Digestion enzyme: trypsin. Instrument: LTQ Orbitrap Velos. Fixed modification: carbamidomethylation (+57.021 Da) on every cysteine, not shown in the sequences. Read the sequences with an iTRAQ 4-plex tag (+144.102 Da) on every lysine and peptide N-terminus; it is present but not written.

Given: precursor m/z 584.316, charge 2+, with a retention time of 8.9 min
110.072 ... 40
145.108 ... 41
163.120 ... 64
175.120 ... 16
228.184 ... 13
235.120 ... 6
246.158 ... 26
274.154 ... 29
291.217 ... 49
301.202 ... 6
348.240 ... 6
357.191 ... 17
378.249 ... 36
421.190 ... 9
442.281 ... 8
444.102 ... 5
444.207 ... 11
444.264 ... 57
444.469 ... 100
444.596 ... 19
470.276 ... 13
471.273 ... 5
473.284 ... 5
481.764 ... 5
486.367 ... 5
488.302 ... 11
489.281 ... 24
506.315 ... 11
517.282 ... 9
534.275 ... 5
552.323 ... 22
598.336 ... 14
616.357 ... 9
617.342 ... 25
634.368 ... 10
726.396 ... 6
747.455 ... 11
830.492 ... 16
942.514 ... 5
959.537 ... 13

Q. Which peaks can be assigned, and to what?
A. 291.217: y1 | 145.108: tag ion | 378.249: y2 | 274.154: b1 | 246.158: a1 | 617.342: y4-NH3 | 489.281: y3-NH3 | 552.323: parent-CH4SO²⁺ | 357.191: b2-CH4SO | 830.492: y6-CH4SO | 598.336: b4-CH4SO | 470.276: b3-CH4SO | 747.455: y5 | 488.302: y3-H2O | 634.368: y4 | 616.357: y4-H2O | 421.190: b2 | 726.396: b5-CH4SO | 534.275: b3 | 471.273: b3-CH4SO M+1

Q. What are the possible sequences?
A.
#1 EM[Oxidation]LQQSK, firm

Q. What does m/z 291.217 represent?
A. mz=291.217; ion=y1; description=the last residue (K), charge 1+

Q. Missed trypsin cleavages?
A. No.